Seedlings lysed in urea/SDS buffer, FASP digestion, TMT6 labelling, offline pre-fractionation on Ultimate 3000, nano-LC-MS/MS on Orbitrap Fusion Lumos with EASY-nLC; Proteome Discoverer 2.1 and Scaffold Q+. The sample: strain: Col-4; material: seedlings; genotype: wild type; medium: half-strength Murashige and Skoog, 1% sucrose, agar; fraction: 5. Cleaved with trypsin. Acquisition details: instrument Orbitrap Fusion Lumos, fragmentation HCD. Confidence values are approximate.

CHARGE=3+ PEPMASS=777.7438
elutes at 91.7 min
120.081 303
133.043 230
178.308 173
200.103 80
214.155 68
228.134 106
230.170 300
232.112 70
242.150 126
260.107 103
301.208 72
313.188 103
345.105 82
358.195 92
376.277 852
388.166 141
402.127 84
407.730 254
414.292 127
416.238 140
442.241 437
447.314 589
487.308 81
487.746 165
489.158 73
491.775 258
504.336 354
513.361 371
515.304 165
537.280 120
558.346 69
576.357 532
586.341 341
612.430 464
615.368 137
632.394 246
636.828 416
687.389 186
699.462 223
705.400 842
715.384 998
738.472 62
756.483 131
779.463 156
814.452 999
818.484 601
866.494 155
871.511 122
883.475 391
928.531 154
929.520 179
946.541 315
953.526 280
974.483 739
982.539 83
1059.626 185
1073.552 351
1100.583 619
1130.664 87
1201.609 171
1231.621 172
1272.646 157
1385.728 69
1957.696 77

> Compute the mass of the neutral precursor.
It is 2330.210 Da, since (m/z − 1.00728) × 3 gives that value.

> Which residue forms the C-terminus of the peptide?
Lysine, symbol K.

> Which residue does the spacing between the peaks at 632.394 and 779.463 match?
The spacing of 147.069 matches phenylalanine (F), whose residue mass is 147.068.

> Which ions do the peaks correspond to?
* 376.277 = y1
* 1100.583 = b10
* 612.430 = b4
* 513.361 = b3
* 504.336 = y2
* 120.081 = imm. F
* 230.170 = intact tag
* 953.526 = y6
* 632.394 = y3
* 699.462 = b5
* 1231.621 = b11
* 779.463 = y4
* 866.494 = y5
* 928.531 = b8
* 615.368 = y3-NH3
* 756.483 = b6
* 414.292 = b2
* 871.511 = b7
* 345.105 = int. N[+0.9840]GGD
* 487.308 = y2-NH3
* 301.208 = b1
* 738.472 = b6-H2O

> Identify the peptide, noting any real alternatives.
[+229.1629]-ALVVSGN[+0.9840]GGDMFSSFQQK[+229.1629]
Posterior probability: 0.99

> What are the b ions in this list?
b1, b2, b3, b4, b5, b6, b7, b8, b10 and b11.

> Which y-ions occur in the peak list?
y1, y2, y3, y4, y5 and y6.

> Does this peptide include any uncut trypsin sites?
Zero missed sites.

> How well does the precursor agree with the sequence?
+4.9 ppm, based on a calculated m/z of 777.7400.